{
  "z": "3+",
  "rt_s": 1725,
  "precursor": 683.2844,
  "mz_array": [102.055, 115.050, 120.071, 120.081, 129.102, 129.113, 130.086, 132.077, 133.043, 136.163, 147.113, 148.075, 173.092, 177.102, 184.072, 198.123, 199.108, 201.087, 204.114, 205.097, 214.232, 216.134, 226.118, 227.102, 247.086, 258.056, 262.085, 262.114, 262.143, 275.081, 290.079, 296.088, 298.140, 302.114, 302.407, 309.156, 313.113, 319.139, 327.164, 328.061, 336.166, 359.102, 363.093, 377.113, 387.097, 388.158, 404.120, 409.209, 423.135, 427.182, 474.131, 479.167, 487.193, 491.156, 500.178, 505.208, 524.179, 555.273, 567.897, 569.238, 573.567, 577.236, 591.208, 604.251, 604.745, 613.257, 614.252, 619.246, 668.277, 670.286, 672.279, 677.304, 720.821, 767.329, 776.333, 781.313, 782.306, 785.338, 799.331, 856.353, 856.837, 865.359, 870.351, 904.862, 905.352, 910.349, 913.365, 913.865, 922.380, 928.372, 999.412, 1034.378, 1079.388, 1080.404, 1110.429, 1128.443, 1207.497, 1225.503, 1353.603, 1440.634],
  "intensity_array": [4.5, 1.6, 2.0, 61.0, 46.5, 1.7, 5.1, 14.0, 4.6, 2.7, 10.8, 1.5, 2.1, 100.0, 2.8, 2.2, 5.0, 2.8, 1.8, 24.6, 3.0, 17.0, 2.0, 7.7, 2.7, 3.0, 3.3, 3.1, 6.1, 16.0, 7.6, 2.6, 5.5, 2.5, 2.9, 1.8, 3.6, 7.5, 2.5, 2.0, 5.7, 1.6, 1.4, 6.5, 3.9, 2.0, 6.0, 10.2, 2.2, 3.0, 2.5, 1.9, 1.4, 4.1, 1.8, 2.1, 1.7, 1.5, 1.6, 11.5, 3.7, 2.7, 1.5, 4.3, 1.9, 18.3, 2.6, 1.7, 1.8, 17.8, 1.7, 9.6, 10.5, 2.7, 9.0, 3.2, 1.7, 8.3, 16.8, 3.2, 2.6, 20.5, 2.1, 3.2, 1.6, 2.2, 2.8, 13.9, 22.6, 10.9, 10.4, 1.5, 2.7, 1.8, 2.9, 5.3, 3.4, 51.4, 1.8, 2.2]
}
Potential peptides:
1. GFNC(+57.02)ESKPEAEETC(+57.02)FDK (near certain)
Mods: carbamidomethylation on C4 and carbamidomethylation on C14
Elemental formula: C85H126N22O33S2
Calculated mass: 2046.8299 Da
Explained intensity: 86%
Cleavages seen: 15 of 16
Residues whose order the peaks leave open: G1-F2
Ion assignments: 147.113 -> y1+ +K, 262.143 -> y2+ +D, 409.209 -> y3+ +F, 569.238 -> y4+ +C(+57.02), 670.286 -> y5+ +T, 799.331 -> y6+ +E, 928.372 -> y7+ +E, 999.412 -> y8+ +A, 1128.443 -> y9+ +E, 1225.503 -> y10+ +P, 613.257 -> y10++, 1353.603 -> y11+ +K, 677.304 -> y11++, 1440.634 -> y12+ +S, 720.821 -> y12++, 785.338 -> y13++ +E, 865.359 -> y14++ +C(+57.02), 577.236 -> y14+++, 922.380 -> y15++ +N, 205.097 -> b2+ +GF, 319.139 -> b3+ +N, 479.167 -> b4+ +C(+57.02), 129.102 -> y1-H2O+, 130.086 -> y1-NH3+, 781.313 -> y6-H2O+, 782.306 -> y6-NH3+, 1110.429 -> y9-H2O+, 1207.497 -> y10-H2O+, 604.251 -> y10-H2O++, 604.745 -> y10-NH3++, 776.333 -> y13-H2O++, 856.353 -> y14-H2O++, 856.837 -> y14-NH3++, 913.365 -> y15-H2O++, 913.865 -> y15-NH3++, 302.114 -> b3-NH3+, 177.102 -> a2+, 173.092 -> internal-EA-CO, 198.123 -> internal-SK-H2O, 199.108 -> internal-PE-CO, 201.087 -> internal-EA, 216.134 -> internal-SK, 227.102 -> internal-PE, 247.086 -> internal-NC(+57.02)-CO, 262.085 -> internal-TC(+57.02), 275.081 -> internal-NC(+57.02), 290.079 -> internal-C(+57.02)E, 298.140 -> internal-PEA, 359.102 -> internal-C(+57.02)ES-H2O, 377.113 -> internal-C(+57.02)ES, 404.120 -> internal-NC(+57.02)E, 423.135 -> internal-C(+57.02)FD, 427.182 -> internal-PEAE, 491.156 -> internal-NC(+57.02)ES, 505.208 -> internal-C(+57.02)ESK, 524.179 -> internal-TC(+57.02)FD, 102.055 -> immonium E, 120.081 -> immonium F, 133.043 -> immonium C(cam)

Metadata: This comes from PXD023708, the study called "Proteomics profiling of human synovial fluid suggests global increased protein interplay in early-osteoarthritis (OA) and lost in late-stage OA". The sample analysed here came from Homo sapiens. The sample: material: synovial fluid; clinical group: knee osteoarthritis. Proteolysis: trypsin. Data were collected with HCD fragmentation on Q Exactive HF-X.